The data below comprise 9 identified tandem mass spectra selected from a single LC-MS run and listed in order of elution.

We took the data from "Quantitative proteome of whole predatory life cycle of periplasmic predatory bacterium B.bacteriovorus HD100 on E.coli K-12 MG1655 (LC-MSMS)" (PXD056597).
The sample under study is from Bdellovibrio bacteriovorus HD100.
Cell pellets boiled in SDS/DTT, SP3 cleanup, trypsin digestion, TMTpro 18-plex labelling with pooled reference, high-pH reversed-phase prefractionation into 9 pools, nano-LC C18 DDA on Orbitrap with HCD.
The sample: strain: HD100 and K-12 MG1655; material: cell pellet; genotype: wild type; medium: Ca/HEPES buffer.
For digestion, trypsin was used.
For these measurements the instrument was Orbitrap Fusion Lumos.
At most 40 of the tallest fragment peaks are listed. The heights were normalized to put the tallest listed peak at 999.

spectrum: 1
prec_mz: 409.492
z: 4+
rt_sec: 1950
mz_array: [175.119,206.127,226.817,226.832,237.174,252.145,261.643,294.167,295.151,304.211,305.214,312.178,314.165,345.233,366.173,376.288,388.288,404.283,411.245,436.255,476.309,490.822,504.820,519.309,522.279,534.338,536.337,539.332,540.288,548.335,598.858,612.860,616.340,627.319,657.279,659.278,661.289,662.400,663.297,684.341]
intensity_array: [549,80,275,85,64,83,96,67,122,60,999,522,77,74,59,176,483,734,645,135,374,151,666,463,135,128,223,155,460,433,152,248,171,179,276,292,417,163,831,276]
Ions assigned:
| m/z | ion |
|---|---|
| 175.12 | y1 |
| 206.13 | y3 2+ |
| 261.64 | y4-H2O 2+ |
| 294.17 | y2-H2O |
| 295.15 | y2-NH3 |
| 305.21 | tag ion |
| 312.18 | y2 |
| 314.17 | y5 2+ |
| 376.29 | a1 |
| 404.28 | b1 |
| 411.25 | y3 |
| 476.31 | b3 2+ |
| 504.82 | b4 2+ |
| 519.31 | b2 |
| 522.28 | y4-H2O |
| 539.33 | b5-H2O 2+ |
| 540.29 | y4 |
| 548.34 | b5 2+ |
| 612.86 | b6 2+ |
| 616.34 | y8 2+ |
| 627.32 | y5 |
| 684.34 | y6 |
Sequence: [+304.2071]-VDK[+304.2071]GSEVHR
Estimated confidence: near certain
Alternatives: n/a

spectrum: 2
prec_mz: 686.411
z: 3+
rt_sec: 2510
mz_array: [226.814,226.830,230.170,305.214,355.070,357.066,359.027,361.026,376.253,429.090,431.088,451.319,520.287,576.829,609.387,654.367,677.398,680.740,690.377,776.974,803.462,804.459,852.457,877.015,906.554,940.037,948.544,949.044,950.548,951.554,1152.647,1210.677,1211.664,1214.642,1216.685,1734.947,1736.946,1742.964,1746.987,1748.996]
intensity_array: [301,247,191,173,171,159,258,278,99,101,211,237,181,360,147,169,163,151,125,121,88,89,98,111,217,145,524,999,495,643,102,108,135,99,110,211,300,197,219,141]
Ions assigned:
| m/z | ion |
|---|---|
| 305.21 | tag ion |
| 376.25 | b1 |
| 451.32 | y1 |
| 680.74 | p-NH3 3+ |
| 690.38 | b4 |
| 776.97 | y8 2+ |
| 803.46 | b5 |
| 804.46 | b5 13C |
Sequence: [+304.2071]-AEGQLNEQK[+304.2071]K[+304.2071]
Estimated confidence: very likely
Alternatives: n/a

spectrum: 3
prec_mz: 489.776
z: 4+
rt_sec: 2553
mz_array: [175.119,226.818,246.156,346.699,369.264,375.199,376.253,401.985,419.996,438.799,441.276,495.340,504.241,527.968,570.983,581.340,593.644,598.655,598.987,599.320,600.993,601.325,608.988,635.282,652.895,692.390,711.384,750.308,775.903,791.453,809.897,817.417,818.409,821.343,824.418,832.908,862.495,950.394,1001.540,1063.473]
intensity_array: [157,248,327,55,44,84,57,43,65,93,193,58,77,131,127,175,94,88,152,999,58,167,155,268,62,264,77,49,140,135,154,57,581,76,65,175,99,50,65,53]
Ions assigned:
| m/z | ion |
|---|---|
| 175.12 | y1 |
| 246.16 | y2 |
| 369.26 | b1 2+ |
| 375.20 | y3 |
| 438.80 | b2-NH3 2+ |
| 441.28 | b6 3+ |
| 495.34 | b3-NH3 2+ |
| 504.24 | y4 |
| 527.97 | b8 3+ |
| 570.98 | b9 3+ |
| 635.28 | y5 |
| 652.90 | b6-NH3 2+ |
| 750.31 | y6 |
| 791.45 | b8 2+ |
| 821.34 | y7 |
| 950.39 | y8 |
| 1063.47 | y9 |
Sequence: [+304.2071]-K[+304.2071]RIEADMEEAR
Estimated confidence: near certain
Alternatives: n/a

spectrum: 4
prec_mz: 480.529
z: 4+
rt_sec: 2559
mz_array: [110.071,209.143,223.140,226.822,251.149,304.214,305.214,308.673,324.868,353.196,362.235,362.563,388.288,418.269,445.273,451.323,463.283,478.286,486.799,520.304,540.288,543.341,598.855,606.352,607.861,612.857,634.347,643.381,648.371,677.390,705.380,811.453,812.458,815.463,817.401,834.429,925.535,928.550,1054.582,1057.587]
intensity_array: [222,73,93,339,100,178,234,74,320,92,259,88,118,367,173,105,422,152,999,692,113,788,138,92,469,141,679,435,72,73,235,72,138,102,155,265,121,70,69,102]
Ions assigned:
| m/z | ion |
|---|---|
| 110.07 | immonium H |
| 251.15 | IH internal |
| 304.21 | y2 2+ |
| 305.21 | tag ion |
| 324.87 | y5 3+ |
| 362.24 | b1 |
| 362.56 | y6 3+ |
| 418.27 | y4 2+ |
| 445.27 | b2-H2O |
| 451.32 | y1 |
| 463.28 | b2 |
| 478.29 | y5-NH3 2+ |
| 486.80 | y5 2+ |
| 520.30 | b3 |
| 543.34 | y6 2+ |
| 598.86 | y7-H2O 2+ |
| 606.35 | a4 |
| 607.86 | y7 2+ |
| 634.35 | b4 |
| 643.38 | y8 2+ |
| 677.39 | a5 |
| 705.38 | b5 |
| 817.40 | b6-NH3 |
| 834.43 | b6 |
Sequence: [+304.2071]-GTGNAEIHLDRK[+304.2071]
Estimated confidence: near certain
Alternatives: n/a

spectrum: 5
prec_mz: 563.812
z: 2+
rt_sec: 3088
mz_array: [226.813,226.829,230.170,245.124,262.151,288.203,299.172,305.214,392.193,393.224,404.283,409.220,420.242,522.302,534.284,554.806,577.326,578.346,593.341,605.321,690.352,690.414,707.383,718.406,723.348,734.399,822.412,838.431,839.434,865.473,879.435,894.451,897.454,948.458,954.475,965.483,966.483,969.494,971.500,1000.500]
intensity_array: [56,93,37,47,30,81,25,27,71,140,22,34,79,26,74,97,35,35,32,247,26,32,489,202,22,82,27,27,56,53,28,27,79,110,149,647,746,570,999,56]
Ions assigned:
| m/z | ion |
|---|---|
| 245.12 | y2-NH3 |
| 262.15 | y2 |
| 299.17 | NAL internal |
| 305.21 | tag ion |
| 392.19 | y3-NH3 |
| 409.22 | y3 |
| 420.24 | b1 |
| 522.30 | y4 |
| 534.28 | b2 |
| 554.81 | p-H2O 2+ |
| 577.33 | a3 |
| 593.34 | y5 |
| 605.32 | b3 |
| 690.35 | y6-NH3 |
| 690.41 | a4 |
| 707.38 | y6 |
| 718.41 | b4 |
| 865.47 | b5 |
Sequence: [+304.2071]-DNALFSR
Estimated confidence: near certain
Alternatives: n/a

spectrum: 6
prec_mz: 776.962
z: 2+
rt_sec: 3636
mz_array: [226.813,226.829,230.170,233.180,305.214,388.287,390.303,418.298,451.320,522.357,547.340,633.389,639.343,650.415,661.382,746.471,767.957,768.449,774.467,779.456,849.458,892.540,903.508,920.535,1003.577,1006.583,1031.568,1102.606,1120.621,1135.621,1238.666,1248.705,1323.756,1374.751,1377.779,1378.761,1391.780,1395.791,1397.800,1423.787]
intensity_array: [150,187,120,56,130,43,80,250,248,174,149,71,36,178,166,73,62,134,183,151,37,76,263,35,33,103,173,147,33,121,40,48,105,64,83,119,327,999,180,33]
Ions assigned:
| m/z | ion |
|---|---|
| 305.21 | tag ion |
| 390.30 | a1 |
| 418.30 | b1 |
| 451.32 | y1 |
| 522.36 | y2 |
| 547.34 | b2 |
| 633.39 | a3 |
| 650.42 | y3 |
| 661.38 | b3 |
| 746.47 | a4 |
| 767.96 | p-H2O 2+ |
| 768.45 | p-NH3 2+ |
| 774.47 | b4 |
| 779.46 | y4 |
| 892.54 | y5 |
| 903.51 | b5 |
| 1003.58 | a6 |
| 1006.58 | y6 |
| 1031.57 | b6 |
| 1102.61 | b7 |
| 1135.62 | y7 |
Sequence: [+304.2071]-LENLEQAK[+304.2071]
Estimated confidence: near certain
Alternatives: n/a

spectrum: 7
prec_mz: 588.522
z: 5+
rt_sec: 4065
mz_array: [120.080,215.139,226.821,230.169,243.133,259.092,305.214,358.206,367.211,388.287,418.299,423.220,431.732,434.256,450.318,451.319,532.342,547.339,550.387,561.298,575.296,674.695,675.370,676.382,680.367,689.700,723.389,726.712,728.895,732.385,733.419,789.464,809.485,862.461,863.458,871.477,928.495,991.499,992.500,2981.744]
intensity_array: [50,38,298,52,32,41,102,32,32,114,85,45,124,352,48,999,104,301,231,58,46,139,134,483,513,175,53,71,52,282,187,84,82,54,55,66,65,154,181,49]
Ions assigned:
| m/z | ion |
|---|---|
| 120.08 | immonium F |
| 215.14 | IE-CO internal |
| 243.13 | IE internal |
| 305.21 | tag ion |
| 434.26 | b1 |
| 451.32 | y1 |
| 547.34 | b2 |
| 550.39 | y2 |
| 676.38 | b3 |
| 789.46 | b4 |
| 809.49 | y4 |
Sequence: [+304.2071]-EIELENK[+304.2071]FENM[+15.9949]GAQMVK[+304.2071]
Estimated confidence: very likely
Alternatives: [+304.2071]-EIELENK[+304.2071]FENMGAQM[+15.9949]VK[+304.2071] (long shot)
The site of the modification is ambiguous.

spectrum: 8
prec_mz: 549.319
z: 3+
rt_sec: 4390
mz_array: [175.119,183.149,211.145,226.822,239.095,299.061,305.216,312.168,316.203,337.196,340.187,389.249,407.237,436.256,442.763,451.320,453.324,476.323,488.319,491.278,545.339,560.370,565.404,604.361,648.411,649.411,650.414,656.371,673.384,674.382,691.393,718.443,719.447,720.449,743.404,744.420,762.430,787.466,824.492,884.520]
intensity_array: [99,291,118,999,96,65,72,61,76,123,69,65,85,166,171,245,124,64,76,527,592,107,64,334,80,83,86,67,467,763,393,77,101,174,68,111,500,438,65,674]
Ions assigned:
| m/z | ion |
|---|---|
| 175.12 | y1 |
| 183.15 | PL-CO internal |
| 211.15 | PL internal |
| 305.22 | tag ion |
| 340.19 | PLE internal |
| 389.25 | y3 |
| 442.76 | y8 2+ |
| 488.32 | y4 |
| 491.28 | b2 |
| 545.34 | y5 |
| 604.36 | b3 |
| 656.37 | y6-H2O |
| 673.38 | b4-H2O |
| 674.38 | y6 |
| 691.39 | b4 |
| 744.42 | b5-H2O |
| 762.43 | b5 |
| 787.47 | y7 |
| 884.52 | y8 |
Sequence: [+304.2071]-GELSAPLEGVITR
Estimated confidence: near certain
Alternatives: n/a

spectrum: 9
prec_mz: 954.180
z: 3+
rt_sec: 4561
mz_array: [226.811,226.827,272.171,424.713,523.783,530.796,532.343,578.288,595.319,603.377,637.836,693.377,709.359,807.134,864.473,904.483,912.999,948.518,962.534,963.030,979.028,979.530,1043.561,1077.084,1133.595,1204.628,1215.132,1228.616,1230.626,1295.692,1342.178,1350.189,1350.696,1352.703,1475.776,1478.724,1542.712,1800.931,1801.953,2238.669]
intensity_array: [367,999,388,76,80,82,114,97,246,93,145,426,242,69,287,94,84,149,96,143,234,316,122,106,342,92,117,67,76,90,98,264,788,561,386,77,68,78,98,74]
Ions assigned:
| m/z | ion |
|---|---|
| 272.17 | y2 |
| 530.80 | b6 2+ |
| 532.34 | b2 |
| 578.29 | y5-NH3 |
| 595.32 | y5 |
| 603.38 | b3 |
| 693.38 | b9 2+ |
| 709.36 | y6 |
| 864.47 | b13 2+ |
| 904.48 | b5 |
| 913.00 | b14 2+ |
| 962.53 | b15 2+ |
| 963.03 | b15 2+ 13C |
| 979.03 | y18 2+ |
| 979.53 | y18 2+ 13C |
| 1043.56 | b6-NH3 |
| 1133.60 | y10 |
| 1204.63 | y11 |
| 1475.78 | y14 |
| 1800.93 | y17 |
Sequence: [+304.2071]-QVAWDRPLDLSAAPVVENPPEPR
Estimated confidence: near certain
Alternatives: n/a